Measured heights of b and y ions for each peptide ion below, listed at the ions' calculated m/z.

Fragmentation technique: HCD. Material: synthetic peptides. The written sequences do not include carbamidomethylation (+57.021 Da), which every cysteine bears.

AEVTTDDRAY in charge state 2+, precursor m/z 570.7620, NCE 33
841.3687;100.0 y7+
201.0870;80.0 b2+
740.3210;52.0 y6+
940.4371;45.0 y8+
524.2463;34.0 y4+
639.2733;22.0 y5+
409.2194;12.0 y3+
300.1554;9.0 b3+
401.2031;4.0 b4+
182.0812;3.0 y1+
421.1880;2.0 y7++
888.4058;1.0 b8+
1069.4796;1.0 y9+

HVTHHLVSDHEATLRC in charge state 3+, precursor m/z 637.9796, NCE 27
838.4021;100.0 y14++
237.1346;44.4 b2+
887.9363;33.3 y15++
179.0485;22.2 y1+
363.1957;22.2 b6++
620.3185;22.2 y5+
646.8102;22.2 b11++
719.3488;22.2 y12++
749.3610;22.2 y6+
443.7136;11.1 y7++
549.2814;11.1 y4+
582.2889;11.1 b10++
1026.5116;11.1 b9+
1088.4789;11.1 y9+

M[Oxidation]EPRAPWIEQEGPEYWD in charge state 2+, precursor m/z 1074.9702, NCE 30
601.2762;100.0 b5+
997.4924;75.0 b8+
1383.6361;74.0 b11+
1126.5350;60.0 b9+
884.4083;54.0 b7+
320.1241;50.0 y2+
709.2828;46.0 y5+
1440.6576;46.0 b12+
1254.5936;44.0 b10+
483.1874;33.0 y3+
766.3043;27.0 y6+
833.8801;26.0 b14++
1008.4515;21.0 b16++
530.2391;17.0 b4+
720.8325;17.0 b12++
692.3217;16.0 b11++
1666.7529;15.0 b14+
698.3290;10.0 b6+
895.3469;10.0 y7+
915.4118;10.0 b15++
563.7711;9.0 b9++
769.3588;9.0 b13++
277.0853;7.0 b2+

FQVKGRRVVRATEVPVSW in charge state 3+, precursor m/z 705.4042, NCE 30
292.1292;100.0 y2+
912.0417;59.7 b16++
205.0972;56.4 y1+
813.9812;32.3 b14++
764.4470;19.4 b13++
488.2504;14.5 y4+
806.4575;11.3 y14++
955.5578;8.1 b17++
276.1343;3.2 b2+
436.7643;3.2 b7++
587.3188;3.2 y5+
716.4202;3.2 b6+
862.5076;3.2 b15++
920.0392;3.2 y16++
613.8833;1.6 b10++

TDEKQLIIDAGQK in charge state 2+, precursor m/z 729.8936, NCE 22
621.8563;100.0 y11++
403.2299;47.0 y4+
631.3409;35.0 y6+
744.4250;33.0 y7+
985.5677;33.0 y9+
857.5091;32.0 y8+
518.2569;25.0 y5+
1056.5571;24.0 b9+
557.3350;22.0 y10++
715.3621;22.0 b6+
828.4462;22.0 b7+
602.2780;18.0 b5+
474.2195;14.0 b4+
941.5302;14.0 b8+
346.1245;13.0 b3+
332.1928;8.0 y3+
147.1128;6.0 y1+
217.0819;6.0 b2+
679.3698;5.0 y12++
275.1714;3.0 y2+
1127.5942;3.0 b10+
564.3008;1.0 b10++
656.8408;1.0 b12++
1184.6157;1.0 b11+

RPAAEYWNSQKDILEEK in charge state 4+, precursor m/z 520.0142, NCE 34
525.2780;100.0 b5+
396.2354;66.0 b4+
325.1983;41.0 b3+
688.3413;40.0 b6+
147.1128;39.0 y1+
602.3144;39.0 y10++
695.3541;31.0 y11++
276.1554;27.0 y2+
518.2820;24.0 y4+
254.1611;18.0 b2+
545.2930;17.0 y9++
405.1980;15.0 y3+
746.3931;14.0 y6+
631.3661;13.0 y5+
776.8857;13.0 y12++
874.4880;11.0 y7+
723.8417;8.0 b12++
1089.5786;7.0 y9+
1203.6216;4.0 y10+
263.1426;3.0 b5++
1002.5466;3.0 y8+
644.3146;2.0 b16+++
259.6447;1.0 y4++
292.1675;1.0 y7+++
344.6743;1.0 b6++
501.7769;1.0 y8++

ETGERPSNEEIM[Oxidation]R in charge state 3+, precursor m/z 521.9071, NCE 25
667.3119;100.0 y11++
435.2384;52.0 y3+
564.2810;42.0 y4+
574.2798;27.0 y9++
322.1544;22.0 y2+
693.3236;20.0 y5+
717.8357;15.0 y12++
496.2293;12.0 y8++
218.1228;8.0 y3++
638.8011;8.0 y10++
175.1190;6.0 y1+
231.0975;6.0 b2+
807.3665;5.0 y6+
404.1869;4.0 y6++
347.1654;3.0 y5++
894.3986;2.0 y7+
991.4513;1.0 y8+

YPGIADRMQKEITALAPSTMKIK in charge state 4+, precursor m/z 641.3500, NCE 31
402.7360;100.0 y7++
804.4648;95.0 y7+
707.4120;23.0 y6+
147.1128;20.0 y1+
787.9034;18.0 b14++
438.2546;17.0 y8++
875.5019;17.0 y8+
844.4454;14.0 b15++
563.2994;12.0 b15+++
879.9640;12.0 b16++
620.3800;11.0 y5+
800.4432;10.0 y22+++
260.1969;9.0 y2+
261.1234;9.0 b2+
768.0922;9.0 y21+++
525.6047;8.0 b14+++
318.1448;7.0 b3+
645.3190;7.0 b11++
701.8610;7.0 b12++
431.2289;6.0 b4+
752.3848;6.0 b13++
711.3904;5.0 y19+++
1032.4932;5.0 b9+
388.2918;4.0 y3+
519.3323;4.0 y4+
586.9784;4.0 b16+++
988.5859;4.0 y9+
502.2660;2.0 b5+
468.2431;1.0 b12+++

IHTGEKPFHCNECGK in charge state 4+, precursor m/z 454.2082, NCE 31
574.7343;100.0 y9++
251.1503;81.0 b2+
567.5804;60.0 y14+++
452.6736;56.0 y7++
521.8942;41.0 y13+++
767.2811;39.0 y6+
364.1649;33.0 y3+
426.1902;30.0 y10+++
607.2504;28.0 y5+
383.4919;27.0 y9+++
731.8137;24.0 y12++
782.3376;23.0 y13++
204.1343;22.0 y2+
526.2078;22.0 y8++
538.2620;20.0 b5+
904.3400;20.0 y7+
384.1442;18.0 y6++
147.1128;17.0 y1+
493.2075;15.0 y4+
638.7817;13.0 y10++
352.1979;12.0 b3+
488.2116;11.0 y12+++
1148.4612;9.0 y9+
1051.4084;7.0 y8+
409.2194;6.0 b4+
524.2722;5.0 b9++
666.3569;4.0 b6+
725.8303;4.0 b12++
455.7427;3.0 b8++
604.2875;3.0 b10++
703.3030;3.0 y11++

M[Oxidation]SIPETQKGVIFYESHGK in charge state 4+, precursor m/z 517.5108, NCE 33
720.3311;100.0 y6+
573.9615;68.0 y15+++
557.2678;64.0 y5+
867.3995;64.0 y7+
348.1588;55.0 b3+
428.2252;43.0 y4+
235.0747;35.0 b2+
860.4387;24.0 y15++
434.2034;22.0 y7++
341.1932;20.0 y3+
147.1128;19.0 y1+
360.6692;19.0 y6++
204.1343;17.0 y2+
747.3910;17.0 y13++
980.4836;16.0 y8+
544.2762;13.0 b10++
811.9123;13.0 y14++
1136.5735;12.0 y10+
494.7420;11.0 b9++
1087.5452;11.0 b10+
490.7455;10.0 y8++
632.8379;9.0 y11++
988.4768;6.0 b9+
600.8183;5.0 b11++
214.6162;4.0 y4++
279.1375;4.0 y5++

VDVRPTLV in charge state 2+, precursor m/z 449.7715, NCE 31
799.4672;100.0 y7+
684.4403;85.0 y6+
668.3726;71.0 b6+
118.0863;55.0 y1+
781.4567;45.0 b7+
585.3719;24.0 y5+
215.1026;23.0 b2+
470.2722;19.0 b4+
231.1703;12.0 y2+
429.2708;7.0 y4+
334.6899;6.0 b6++
284.1661;2.0 b5++